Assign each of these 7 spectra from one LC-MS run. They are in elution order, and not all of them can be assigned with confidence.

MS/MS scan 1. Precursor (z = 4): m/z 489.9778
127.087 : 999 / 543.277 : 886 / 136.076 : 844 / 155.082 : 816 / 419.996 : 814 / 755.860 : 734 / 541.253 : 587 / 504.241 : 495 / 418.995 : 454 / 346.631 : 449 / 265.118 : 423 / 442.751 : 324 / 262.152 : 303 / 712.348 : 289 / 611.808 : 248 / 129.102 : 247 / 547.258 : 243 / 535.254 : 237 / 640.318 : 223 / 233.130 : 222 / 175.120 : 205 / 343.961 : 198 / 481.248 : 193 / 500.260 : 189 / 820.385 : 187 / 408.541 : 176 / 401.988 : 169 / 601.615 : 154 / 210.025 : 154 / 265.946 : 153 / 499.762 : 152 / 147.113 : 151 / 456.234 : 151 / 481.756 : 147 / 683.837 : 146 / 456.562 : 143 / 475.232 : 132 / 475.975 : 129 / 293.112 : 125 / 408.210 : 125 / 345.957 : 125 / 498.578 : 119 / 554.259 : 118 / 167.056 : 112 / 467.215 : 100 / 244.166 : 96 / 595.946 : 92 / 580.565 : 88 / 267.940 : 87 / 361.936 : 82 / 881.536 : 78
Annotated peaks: a2 127.087 | y10++ 543.277 | Y immonium 136.076 | b2 155.082 | y15++ 755.860 | y15+++ 504.241 | internal-YE-CO 265.118 | y2 262.152 | y14++ 712.348 | y11++ 611.808 | y16+++ 547.258 | y12++ 640.318 | y1 175.120 | y9++ M+1 500.260 | y16++ 820.385 | y11+++ M+1 408.541 | y17+++ 601.615 | y9++ 499.762 | y13++ 683.837 | y14+++ 475.232 | internal-YE 293.112 | y11+++ 408.210
Best candidate: GPYESGSGHSSGLGHRESR
Estimated probability: 98%
Lower-ranked matches: none in contention

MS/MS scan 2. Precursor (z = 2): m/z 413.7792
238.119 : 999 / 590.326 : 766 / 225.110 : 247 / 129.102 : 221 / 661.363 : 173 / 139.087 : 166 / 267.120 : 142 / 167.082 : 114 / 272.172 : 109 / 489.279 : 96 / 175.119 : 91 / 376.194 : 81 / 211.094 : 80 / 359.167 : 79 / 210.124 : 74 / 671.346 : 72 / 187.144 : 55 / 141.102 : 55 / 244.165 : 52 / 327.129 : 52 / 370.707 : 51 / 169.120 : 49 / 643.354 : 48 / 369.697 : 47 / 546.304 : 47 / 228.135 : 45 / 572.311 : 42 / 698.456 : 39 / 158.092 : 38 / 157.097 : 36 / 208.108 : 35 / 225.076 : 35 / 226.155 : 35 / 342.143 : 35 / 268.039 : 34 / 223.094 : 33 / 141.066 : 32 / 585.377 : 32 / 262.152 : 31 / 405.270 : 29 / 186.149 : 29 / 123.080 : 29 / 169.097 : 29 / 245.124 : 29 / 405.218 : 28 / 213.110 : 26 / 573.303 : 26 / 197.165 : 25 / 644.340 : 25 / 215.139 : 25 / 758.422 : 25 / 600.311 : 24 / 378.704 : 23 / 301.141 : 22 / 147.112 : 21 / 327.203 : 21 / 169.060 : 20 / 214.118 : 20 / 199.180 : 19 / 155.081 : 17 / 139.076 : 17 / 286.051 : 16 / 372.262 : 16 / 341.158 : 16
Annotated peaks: y1-H2O 129.102 | y2 244.165 | y6 698.456 | y2-H2O 226.155 | y5 585.377 | precursor-NH3++ 405.270 | y1 147.112 | y3 372.262
Best candidate: KLNVKPK
Estimated probability: 65%
Lower-ranked matches: KPTKPKK - 5%

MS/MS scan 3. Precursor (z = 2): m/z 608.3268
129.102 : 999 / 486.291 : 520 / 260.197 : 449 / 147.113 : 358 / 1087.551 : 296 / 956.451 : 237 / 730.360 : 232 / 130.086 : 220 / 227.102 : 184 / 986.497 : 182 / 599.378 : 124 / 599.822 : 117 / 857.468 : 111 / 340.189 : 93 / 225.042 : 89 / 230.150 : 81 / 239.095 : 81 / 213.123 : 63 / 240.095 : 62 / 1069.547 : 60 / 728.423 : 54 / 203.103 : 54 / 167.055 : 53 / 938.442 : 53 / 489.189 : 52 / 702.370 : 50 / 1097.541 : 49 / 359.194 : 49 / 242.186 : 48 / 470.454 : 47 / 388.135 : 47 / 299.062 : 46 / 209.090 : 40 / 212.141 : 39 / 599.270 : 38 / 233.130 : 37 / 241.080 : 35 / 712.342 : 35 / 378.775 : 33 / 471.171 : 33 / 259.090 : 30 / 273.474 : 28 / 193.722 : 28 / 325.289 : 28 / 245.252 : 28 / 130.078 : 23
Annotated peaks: y1-H2O 129.102 | y4 486.291 | y2 260.197 | y1 147.113 | y9 1087.551 | b8 956.451 | b6 730.360 | y1-NH3 130.086 | internal-PE 227.102 | y8 986.497 | y5 599.378 | precursor-NH3++ 599.822 | y7 857.468 | internal-ELP 340.189 | b2 230.150 | b2-NH3 213.123 | b9 1069.547 | y6 728.423 | b8-H2O 938.442 | a6 702.370 | b3 359.194 | y2-H2O 242.186 | internal-EEE 388.135 | b2-H2O 212.141 | b5-H2O 599.270 | internal-EE-H2O 241.080 | b6-H2O 712.342 | internal-EE 259.090
Best candidate: KTEEELPEIK
Estimated probability: 99%
Lower-ranked matches: none in contention

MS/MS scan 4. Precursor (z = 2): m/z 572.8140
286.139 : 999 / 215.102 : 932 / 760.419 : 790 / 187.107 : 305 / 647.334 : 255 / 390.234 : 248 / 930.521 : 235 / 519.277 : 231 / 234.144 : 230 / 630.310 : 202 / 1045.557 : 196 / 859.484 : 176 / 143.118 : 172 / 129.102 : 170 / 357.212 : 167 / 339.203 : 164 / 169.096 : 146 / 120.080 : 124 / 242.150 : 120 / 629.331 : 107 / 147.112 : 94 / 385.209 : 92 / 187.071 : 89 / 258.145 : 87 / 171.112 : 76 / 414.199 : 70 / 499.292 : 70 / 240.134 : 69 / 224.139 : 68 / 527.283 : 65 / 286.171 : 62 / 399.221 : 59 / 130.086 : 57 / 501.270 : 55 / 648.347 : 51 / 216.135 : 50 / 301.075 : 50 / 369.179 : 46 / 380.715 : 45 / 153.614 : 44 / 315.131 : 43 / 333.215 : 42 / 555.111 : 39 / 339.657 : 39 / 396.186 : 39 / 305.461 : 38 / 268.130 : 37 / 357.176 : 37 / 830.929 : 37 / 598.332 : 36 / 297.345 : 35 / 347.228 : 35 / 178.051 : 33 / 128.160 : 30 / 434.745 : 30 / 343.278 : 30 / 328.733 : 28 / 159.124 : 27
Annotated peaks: b3 286.139 | b2 215.102 | y7 760.419 | a2 187.107 | y9 930.521 | y2 234.144 | y10 1045.557 | y8 859.484 | internal-AV-CO 143.118 | y1-H2O 129.102 | a4 357.212 | y1 147.112 | b4 385.209 | internal-DA 187.071 | a3 258.145 | internal-AV 171.112 | internal-VQEG 414.199 | y1-NH3 130.086 | y2-H2O 216.135 | y7++ 380.715 | internal-QEG 315.131 | b3-H2O 268.130 | internal-VQE 357.176 | y3 347.228
Best candidate: VDAVVQEGISK
Estimated probability: 95%
Lower-ranked matches: none in contention

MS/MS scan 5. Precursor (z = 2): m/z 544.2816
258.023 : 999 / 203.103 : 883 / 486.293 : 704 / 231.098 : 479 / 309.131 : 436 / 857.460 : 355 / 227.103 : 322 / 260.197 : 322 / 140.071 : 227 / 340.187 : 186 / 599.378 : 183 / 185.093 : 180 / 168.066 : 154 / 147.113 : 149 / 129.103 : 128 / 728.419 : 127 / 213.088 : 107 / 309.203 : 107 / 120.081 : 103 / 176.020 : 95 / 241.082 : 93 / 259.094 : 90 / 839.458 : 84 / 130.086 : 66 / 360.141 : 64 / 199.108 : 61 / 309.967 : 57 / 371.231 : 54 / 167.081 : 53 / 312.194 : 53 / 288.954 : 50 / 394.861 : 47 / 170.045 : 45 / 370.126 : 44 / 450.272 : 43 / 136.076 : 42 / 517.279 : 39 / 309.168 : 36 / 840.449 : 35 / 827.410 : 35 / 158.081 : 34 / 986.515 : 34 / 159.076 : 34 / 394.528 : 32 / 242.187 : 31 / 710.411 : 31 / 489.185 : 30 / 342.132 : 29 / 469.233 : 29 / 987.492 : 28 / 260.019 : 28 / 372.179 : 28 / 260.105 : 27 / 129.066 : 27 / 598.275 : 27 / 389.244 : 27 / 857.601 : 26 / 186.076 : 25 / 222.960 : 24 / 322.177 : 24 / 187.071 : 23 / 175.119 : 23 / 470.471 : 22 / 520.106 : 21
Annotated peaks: a2 203.103 | y4 486.293 | b2 231.098 | y7 857.460 | internal-PE 227.103 | y2 260.197 | internal-ELP 340.187 | y5 599.378 | y1 147.113 | y1-H2O 129.103 | y6 728.419 | b2-H2O 213.088 | internal-EE-H2O 241.082 | internal-EE 259.094 | y7-H2O 839.458 | y1-NH3 130.086 | b3 360.141 | internal-PE-CO 199.108 | y3-H2O 371.231 | y8 986.515 | y2-H2O 242.187 | y6-H2O 710.411 | b4 489.185 | b3-H2O 342.132 | internal-EELP 469.233 | internal-EEL 372.179 | y3 389.244 | internal-ELP-H2O 322.177
Best candidate: TEEELPEIK
Estimated probability: 99%
Lower-ranked matches: none in contention

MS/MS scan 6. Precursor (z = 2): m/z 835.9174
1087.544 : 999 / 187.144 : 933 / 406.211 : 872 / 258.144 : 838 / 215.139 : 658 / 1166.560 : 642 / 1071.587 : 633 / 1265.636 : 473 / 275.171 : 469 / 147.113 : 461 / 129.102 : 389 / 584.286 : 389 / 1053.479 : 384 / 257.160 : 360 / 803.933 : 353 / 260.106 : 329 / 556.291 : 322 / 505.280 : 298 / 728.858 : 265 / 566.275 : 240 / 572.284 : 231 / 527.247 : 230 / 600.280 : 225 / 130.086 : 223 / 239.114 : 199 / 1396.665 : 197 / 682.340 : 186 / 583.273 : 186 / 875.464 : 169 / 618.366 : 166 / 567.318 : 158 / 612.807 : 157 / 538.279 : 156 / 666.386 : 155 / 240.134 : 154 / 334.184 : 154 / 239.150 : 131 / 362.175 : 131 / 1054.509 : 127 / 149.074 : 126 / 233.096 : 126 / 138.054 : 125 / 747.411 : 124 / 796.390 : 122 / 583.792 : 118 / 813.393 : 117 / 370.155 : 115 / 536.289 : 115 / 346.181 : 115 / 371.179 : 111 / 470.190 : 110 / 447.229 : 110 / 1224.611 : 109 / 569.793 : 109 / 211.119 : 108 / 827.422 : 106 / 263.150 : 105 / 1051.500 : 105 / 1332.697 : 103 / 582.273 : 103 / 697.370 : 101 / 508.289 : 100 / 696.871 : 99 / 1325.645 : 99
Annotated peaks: y9 1087.544 | a2 187.144 | y3 406.211 | y2-NH3 258.144 | b2 215.139 | b10 1166.560 | b11 1265.636 | y2 275.171 | y1 147.113 | y1-H2O 129.102 | b5 584.286 | b9 1053.479 | y2-H2O 257.160 | internal-MQ 260.106 | a5 556.291 | y4 505.280 | y12++ 728.858 | b5-H2O 566.275 | b9++ 527.247 | y1-NH3 130.086 | internal-TH 239.114 | b12 1396.665 | internal-PDQELV 682.340 | internal-PDQEL 583.273 | y7 875.464 | y5 618.366 | y10++ 612.807 | internal-MT 233.096 | y6 747.411 | internal-MTH 370.155 | b3 346.181 | internal-PDQE 470.190 | b4 447.229 | y10 1224.611 | internal-TH-CO 211.119 | y11 1325.645
Best candidate: TIMTHPDQELVMQK
Estimated probability: 99%
Lower-ranked matches: none in contention

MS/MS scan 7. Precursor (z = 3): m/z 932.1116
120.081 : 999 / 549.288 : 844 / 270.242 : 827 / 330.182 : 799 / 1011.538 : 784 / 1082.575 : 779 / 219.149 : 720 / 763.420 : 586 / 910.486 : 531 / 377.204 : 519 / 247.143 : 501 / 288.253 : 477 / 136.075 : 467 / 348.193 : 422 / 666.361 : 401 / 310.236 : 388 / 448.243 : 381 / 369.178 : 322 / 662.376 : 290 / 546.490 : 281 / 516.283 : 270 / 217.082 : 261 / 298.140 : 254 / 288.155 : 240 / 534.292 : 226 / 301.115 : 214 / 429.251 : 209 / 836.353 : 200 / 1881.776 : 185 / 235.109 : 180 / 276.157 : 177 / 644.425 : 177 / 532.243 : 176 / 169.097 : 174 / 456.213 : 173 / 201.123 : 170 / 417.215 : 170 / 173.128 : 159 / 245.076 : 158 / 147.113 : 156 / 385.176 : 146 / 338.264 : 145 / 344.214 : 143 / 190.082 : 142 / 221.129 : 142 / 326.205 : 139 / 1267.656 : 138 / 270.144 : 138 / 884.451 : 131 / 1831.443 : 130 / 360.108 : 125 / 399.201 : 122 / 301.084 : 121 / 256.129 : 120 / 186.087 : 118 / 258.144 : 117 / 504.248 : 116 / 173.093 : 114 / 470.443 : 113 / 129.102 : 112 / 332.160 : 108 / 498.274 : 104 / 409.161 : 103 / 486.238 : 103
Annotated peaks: none made
Best candidate: no reliable match

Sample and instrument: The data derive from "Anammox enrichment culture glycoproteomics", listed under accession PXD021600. Organisms in this study: Candidatus Kuenenia stuttgartensis and Candidatus Brocadia sapporoensis. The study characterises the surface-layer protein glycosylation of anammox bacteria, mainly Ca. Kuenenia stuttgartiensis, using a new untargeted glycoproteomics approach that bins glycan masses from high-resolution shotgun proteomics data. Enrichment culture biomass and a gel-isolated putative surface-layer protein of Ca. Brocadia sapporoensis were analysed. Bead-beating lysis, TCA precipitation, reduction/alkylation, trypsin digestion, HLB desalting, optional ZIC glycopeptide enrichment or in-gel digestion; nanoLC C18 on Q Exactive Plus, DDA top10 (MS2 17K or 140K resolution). The digestion used trypsin. Fragmentation = HCD.